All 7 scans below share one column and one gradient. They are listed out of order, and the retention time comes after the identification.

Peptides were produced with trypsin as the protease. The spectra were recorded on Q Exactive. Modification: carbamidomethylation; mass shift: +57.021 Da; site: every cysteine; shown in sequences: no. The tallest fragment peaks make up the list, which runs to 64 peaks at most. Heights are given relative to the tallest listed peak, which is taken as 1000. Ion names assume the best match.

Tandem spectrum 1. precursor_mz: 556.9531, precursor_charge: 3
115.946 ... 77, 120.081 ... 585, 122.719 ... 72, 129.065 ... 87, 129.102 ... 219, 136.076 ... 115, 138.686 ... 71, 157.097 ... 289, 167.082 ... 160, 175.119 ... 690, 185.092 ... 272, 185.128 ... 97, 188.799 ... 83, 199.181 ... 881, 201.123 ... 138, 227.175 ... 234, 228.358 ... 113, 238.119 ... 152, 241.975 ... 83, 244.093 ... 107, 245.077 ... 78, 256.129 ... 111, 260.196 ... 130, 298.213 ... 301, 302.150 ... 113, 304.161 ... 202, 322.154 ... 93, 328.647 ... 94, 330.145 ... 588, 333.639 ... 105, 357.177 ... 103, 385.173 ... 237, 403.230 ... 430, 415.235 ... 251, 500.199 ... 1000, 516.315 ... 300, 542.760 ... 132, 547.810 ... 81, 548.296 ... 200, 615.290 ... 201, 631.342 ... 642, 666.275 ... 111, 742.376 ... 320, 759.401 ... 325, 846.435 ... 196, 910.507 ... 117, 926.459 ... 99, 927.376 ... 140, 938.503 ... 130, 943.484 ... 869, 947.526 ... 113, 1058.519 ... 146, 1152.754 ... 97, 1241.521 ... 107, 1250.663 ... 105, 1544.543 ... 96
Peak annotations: 157.097 (int(PS-CO)); 167.082 (int(PS-H2O)); 175.119 (y1); 185.092 (int(PS)); 199.181 (a2); 227.175 (b2); 238.119 (int(PSA-H2O)); 244.093 (int(QD)); 245.077 (int(ED)); 256.129 (int(PSA)); 304.161 (y2); 357.177 (int(QDI)); 385.173 (int(PSAE)); 403.230 (y3); 500.199 (int(PSAED)); 516.315 (y4); 631.342 (y5); 742.376 (y6-NH3); 759.401 (y6); 846.435 (y7); 926.459 (y8-NH3); 943.484 (y8); 1058.519 (y9)
Sequence: IIPSAEDPSQDIVER, secure, 99%
Retention time: 25.2 min

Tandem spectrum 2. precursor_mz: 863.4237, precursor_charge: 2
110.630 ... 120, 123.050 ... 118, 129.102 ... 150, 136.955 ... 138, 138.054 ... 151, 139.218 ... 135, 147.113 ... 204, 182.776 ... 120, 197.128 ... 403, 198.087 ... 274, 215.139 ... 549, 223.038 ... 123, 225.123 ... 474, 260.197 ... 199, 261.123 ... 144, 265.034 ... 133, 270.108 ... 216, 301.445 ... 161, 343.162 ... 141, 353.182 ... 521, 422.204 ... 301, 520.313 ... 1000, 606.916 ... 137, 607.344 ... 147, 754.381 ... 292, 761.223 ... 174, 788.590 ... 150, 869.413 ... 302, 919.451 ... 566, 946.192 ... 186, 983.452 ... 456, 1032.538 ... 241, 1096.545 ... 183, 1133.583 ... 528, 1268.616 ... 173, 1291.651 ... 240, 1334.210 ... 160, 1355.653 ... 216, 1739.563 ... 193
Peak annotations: 129.102 (y1-H2O); 147.113 (y1); 215.139 (a2); 225.123 (b2-H2O); 260.197 (y2); 261.123 (int(PY)); 343.162 (int(IND)); 353.182 (b3-H2O); 520.313 (y4); 607.344 (y5); 754.381 (y6); 869.413 (y7); 919.451 (y8-CH4SO); 983.452 (y8); 1032.538 (y9-CH4SO); 1096.545 (y9); 1133.583 (y10-CH4SO); 1268.616 (y11); 1291.651 (y12-CH4SO); 1355.653 (y12)
Sequence: ELQSATINDM[Oxidation]SPYIK, secure, 99%
Retention time: 24.6 min

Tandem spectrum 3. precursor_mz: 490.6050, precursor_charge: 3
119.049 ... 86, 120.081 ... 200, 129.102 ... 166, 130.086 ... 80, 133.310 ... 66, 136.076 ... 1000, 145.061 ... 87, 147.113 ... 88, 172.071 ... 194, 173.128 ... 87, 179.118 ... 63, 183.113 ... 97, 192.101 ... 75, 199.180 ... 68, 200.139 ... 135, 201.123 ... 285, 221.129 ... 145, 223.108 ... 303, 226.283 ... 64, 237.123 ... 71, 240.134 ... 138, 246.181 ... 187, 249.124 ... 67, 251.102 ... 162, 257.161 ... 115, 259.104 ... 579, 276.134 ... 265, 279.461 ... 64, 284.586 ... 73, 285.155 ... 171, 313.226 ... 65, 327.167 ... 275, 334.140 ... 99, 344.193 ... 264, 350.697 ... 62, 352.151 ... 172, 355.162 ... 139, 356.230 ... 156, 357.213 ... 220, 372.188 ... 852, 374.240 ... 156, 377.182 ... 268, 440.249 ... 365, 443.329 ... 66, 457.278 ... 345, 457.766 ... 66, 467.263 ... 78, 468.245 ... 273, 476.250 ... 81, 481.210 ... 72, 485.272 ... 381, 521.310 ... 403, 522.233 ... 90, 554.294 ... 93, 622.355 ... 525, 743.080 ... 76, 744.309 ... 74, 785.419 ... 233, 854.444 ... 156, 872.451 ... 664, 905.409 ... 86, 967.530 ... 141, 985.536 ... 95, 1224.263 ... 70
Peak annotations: 120.081 (immonium F); 129.102 (y1-H2O); 130.086 (y1-NH3); 136.076 (immonium Y); 145.061 (int(SG)); 147.113 (y1); 172.071 (int(GN)); 173.128 (a2); 183.113 (b2-H2O); 201.123 (b2); 221.129 (int(TF-CO)); 223.108 (int(SY-CO)); 240.134 (b3-H2O); 246.181 (y2); 249.124 (int(TF)); 251.102 (int(SY)); 259.104 (int(SGN)); 276.134 (int(FQ)); 285.155 (int(GNI)); 334.140 (int(SYT-H2O)); 344.193 (a4); 352.151 (int(SYT)); 355.162 (b4-NH3); 356.230 (y3-H2O); 357.213 (y3-NH3); 372.188 (b4); 374.240 (y3); 377.182 (int(TFQ)); 457.278 (a5); 467.263 (b5-H2O); 468.245 (b5-NH3); 476.250 (int(TFQV)); 485.272 (b5); 521.310 (y4); 622.355 (y5); 785.419 (y6); 854.444 (y7-H2O); 872.451 (y7); 967.530 (y8-H2O); 985.536 (y8)
Sequence: LSGNILSYTFQVK, secure, 99%
Retention time: 40.0 min

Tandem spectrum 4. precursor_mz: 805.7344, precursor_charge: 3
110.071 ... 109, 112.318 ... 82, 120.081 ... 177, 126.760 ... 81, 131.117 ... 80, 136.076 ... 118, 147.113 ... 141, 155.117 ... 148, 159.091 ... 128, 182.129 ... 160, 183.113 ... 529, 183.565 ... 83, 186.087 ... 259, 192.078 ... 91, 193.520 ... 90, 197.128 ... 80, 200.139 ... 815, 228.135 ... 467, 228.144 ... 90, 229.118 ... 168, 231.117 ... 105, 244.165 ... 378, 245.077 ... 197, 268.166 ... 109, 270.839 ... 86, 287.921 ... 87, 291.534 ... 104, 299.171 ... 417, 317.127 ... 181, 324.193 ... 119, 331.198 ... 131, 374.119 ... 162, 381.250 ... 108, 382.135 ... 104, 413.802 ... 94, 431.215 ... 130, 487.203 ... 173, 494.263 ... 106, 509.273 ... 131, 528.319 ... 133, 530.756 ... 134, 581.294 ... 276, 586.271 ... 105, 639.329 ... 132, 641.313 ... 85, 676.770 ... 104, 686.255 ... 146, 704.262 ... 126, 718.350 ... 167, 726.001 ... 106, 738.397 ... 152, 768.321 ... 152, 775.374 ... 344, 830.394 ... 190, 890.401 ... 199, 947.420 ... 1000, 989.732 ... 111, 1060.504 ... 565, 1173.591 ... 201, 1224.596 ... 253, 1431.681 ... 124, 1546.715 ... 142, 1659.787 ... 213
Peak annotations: 110.071 (immonium H); 136.076 (immonium Y); 147.113 (y1); 186.087 (int(GQ)); 200.139 (a2); 228.135 (b2); 229.118 (int(ID)); 231.117 (int(MV)); 244.165 (y2); 245.077 (int(DE)); 299.171 (int(LGQ)); 317.127 (int(GQM)); 324.193 (b3-NH3); 331.198 (y3); 374.119 (int(DEE)); 487.203 (int(IDEE)); 494.263 (y4); 509.273 (b5-NH3); 530.756 (y10(2+)); 581.294 (y5); 639.329 (b6-H2O); 718.350 (y6); 738.397 (b7-H2O); 775.374 (y7); 830.394 (y15(2+)); 890.401 (y8); 947.420 (y9); 1060.504 (y10); 1173.591 (y11); 1224.596 (b11-H2O); 1431.681 (y13); 1546.715 (y14); 1659.787 (y15)
Sequence: QVLGQMVIDEELLGDGHSYSPK, secure, 99%
Retention time: 39.8 min

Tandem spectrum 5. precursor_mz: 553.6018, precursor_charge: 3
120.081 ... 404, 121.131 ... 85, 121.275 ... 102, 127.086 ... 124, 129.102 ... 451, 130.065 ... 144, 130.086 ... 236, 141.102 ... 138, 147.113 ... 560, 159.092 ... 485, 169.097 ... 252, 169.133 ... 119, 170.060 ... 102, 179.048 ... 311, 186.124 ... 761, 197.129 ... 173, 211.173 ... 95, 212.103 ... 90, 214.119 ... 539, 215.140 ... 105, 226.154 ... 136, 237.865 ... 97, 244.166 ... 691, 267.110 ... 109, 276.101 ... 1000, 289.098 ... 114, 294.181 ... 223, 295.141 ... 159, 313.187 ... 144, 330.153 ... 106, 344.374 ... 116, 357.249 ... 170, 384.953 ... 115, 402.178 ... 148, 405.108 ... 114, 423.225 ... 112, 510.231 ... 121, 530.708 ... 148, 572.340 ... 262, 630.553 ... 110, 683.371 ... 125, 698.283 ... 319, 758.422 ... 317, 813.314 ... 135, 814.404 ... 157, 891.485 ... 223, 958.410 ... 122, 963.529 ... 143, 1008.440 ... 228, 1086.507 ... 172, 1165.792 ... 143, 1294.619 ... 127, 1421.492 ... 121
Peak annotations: 129.102 (y1-H2O); 130.086 (y1-NH3); 147.113 (y1); 159.092 (immonium W); 186.124 (a2); 214.119 (b2); 226.154 (y2-H2O); 244.166 (y2); 313.187 (b3); 357.249 (y3); 402.178 (int(WSQ)); 572.340 (y5); 758.422 (y6)
Sequence: NVVCQNGEWSQLPK, secure, 99%
Retention time: 26.3 min

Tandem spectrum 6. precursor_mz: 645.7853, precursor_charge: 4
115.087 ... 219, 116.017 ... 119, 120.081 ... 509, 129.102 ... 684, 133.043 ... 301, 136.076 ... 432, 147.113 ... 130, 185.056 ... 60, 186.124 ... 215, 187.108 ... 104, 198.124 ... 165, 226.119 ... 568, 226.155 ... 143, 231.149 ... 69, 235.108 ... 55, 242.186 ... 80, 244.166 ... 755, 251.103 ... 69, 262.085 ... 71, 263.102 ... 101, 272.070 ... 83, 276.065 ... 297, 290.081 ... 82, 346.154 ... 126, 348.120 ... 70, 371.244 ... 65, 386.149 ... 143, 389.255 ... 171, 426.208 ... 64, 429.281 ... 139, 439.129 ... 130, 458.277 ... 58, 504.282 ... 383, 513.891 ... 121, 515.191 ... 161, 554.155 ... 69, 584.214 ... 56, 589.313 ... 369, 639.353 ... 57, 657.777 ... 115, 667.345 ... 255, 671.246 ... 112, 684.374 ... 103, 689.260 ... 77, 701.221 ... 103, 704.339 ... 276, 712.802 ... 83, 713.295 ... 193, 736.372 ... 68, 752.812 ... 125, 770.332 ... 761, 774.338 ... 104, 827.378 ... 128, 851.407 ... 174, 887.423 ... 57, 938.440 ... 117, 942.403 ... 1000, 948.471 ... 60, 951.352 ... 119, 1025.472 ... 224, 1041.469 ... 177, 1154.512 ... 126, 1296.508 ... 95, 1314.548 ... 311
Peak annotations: 120.081 (immonium F); 129.102 (y1-H2O); 133.043 (immonium C(cam)); 136.076 (immonium Y); 147.113 (y1); 186.124 (b3-H2O(2+)); 198.124 (int(PQ-CO)); 226.119 (int(PQ)); 226.155 (y2-H2O); 235.108 (int(SF)); 242.186 (b2); 244.166 (y2); 262.085 (int(CE-CO)); 263.102 (int(FD)); 272.070 (int(CE-H2O)); 276.065 (int(CD)); 290.081 (int(CE)); 346.154 (int(CGK)); 371.244 (b3-H2O); 386.149 (int(PQC)); 389.255 (b3); 426.208 (y7(2+)); 429.281 (y4); 439.129 (int(DYC)); 504.282 (b4); 513.891 (y13(3+)); 515.191 (int(PQCE)); 554.155 (int(DYCD)); 589.313 (y5); 639.353 (a5); 657.777 (y11(2+)); 667.345 (b5); 689.260 (int(PQCESS)); 704.339 (y6); 712.802 (y12-H2O(2+)); 713.295 (y12-NH3(2+)); 770.332 (y13(2+)); 827.378 (b6); 851.407 (y7); 938.440 (y8); 942.403 (b7); 1025.472 (y9); 1041.469 (b8); 1154.512 (y10); 1314.548 (y11)
Sequence: KLFDYCDVPQCESSFDCGKPK, secure, 99%
Retention time: 27.2 min

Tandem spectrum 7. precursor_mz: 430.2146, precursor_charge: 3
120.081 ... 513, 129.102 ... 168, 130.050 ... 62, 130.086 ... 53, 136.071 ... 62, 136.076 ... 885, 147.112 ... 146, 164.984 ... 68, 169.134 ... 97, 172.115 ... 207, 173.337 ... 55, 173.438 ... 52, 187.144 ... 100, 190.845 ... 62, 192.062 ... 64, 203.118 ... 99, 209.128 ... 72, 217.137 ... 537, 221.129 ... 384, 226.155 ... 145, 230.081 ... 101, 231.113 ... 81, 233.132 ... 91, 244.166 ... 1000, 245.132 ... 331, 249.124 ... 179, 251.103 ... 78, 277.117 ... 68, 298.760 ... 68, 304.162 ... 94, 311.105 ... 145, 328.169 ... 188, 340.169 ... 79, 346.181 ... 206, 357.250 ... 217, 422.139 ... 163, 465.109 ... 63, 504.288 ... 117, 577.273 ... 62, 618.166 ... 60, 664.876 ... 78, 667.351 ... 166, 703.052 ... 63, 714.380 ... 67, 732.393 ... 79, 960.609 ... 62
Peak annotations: 120.081 (immonium F); 129.102 (y1-H2O); 130.086 (y1-NH3); 136.076 (immonium Y); 147.112 (y1); 217.137 (a2); 221.129 (int(TF-CO)); 226.155 (y2-H2O); 231.113 (int(TF-H2O)); 244.166 (y2); 245.132 (b2); 249.124 (int(TF)); 277.117 (int(FE)); 311.105 (int(YM[Oxidation])); 328.169 (b3-H2O); 346.181 (b3); 357.250 (y3); 504.288 (y4); 667.351 (y5); 732.393 (y6-CH4SO)
Sequence: MLTFEYM[Oxidation]IPK, secure, 99%
Retention time: 35.5 min